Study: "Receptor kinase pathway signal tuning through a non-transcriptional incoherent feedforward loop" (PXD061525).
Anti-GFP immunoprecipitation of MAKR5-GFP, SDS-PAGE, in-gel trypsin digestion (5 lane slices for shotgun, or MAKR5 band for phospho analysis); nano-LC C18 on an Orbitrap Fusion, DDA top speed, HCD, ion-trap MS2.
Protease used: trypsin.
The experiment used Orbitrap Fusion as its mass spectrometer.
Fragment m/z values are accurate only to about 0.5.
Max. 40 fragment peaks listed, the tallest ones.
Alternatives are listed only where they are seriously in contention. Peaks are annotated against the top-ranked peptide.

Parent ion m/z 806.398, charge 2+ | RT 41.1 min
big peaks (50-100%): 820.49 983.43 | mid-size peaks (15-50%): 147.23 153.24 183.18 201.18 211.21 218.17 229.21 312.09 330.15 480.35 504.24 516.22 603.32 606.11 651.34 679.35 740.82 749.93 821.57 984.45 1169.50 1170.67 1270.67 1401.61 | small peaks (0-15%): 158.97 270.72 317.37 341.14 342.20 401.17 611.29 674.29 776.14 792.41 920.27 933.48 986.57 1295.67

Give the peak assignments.
147.23: y(1), 183.18: a(2), 201.18: y(2)-NH3, 211.21: b(2), 218.17: y(2), 317.37: y(3), 342.20: b(3), 480.35: y(4), 611.29: b(5)-H2O, 749.93: y(12)^2, 792.41: b(6), 820.49: y(7), 821.57: y(7) M+1, 983.43: y(8), 984.45: y(8) M+1, 1169.50: y(9), 1170.67: y(9) M+1, 1270.67: y(10), 1295.67: b(10), 1401.61: y(11)

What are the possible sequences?
LPMTWYPQDYVAK [almost certain, 99%]